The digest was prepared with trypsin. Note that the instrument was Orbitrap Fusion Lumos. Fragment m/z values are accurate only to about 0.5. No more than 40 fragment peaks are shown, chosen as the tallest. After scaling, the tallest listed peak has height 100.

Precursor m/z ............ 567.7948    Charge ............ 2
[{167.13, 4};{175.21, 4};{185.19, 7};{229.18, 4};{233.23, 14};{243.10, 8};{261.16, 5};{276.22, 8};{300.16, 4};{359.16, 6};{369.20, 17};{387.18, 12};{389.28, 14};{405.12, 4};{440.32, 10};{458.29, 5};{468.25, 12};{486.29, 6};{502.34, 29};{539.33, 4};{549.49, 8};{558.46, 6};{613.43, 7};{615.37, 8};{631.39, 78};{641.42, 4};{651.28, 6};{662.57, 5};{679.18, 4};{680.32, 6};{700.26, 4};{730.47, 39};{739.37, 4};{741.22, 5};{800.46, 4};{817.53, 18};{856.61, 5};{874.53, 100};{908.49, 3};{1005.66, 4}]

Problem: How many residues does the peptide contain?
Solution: It contains 10 residues.

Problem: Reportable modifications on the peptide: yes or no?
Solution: No, none.

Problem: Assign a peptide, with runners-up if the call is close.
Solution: EMGSVELLTR
Confidence in the match: high

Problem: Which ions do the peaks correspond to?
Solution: y8 874.53 | y5 631.39 | y6 730.47 | y4 502.34 | y7 817.53 | a2 233.23 | y3 389.28 | b4-H2O 387.18 | b6-H2O 615.37 | b2-H2O 243.10 | y2 276.22 | y5-H2O 613.43 | b5-H2O 486.29 | y8-H2O 856.61 | b2 261.16 | y9 1005.66 | b4 405.12 | y7-NH3 800.46 | y1 175.21 | b3-H2O 300.16

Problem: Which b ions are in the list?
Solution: b2 and b4.

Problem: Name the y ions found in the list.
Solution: y1, y2, y3, y4, y5, y6, y7, y8 and y9.

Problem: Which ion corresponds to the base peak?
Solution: m/z 874.53 represents y8, namely the last 8 residues (GSVELLTR), charge 1+.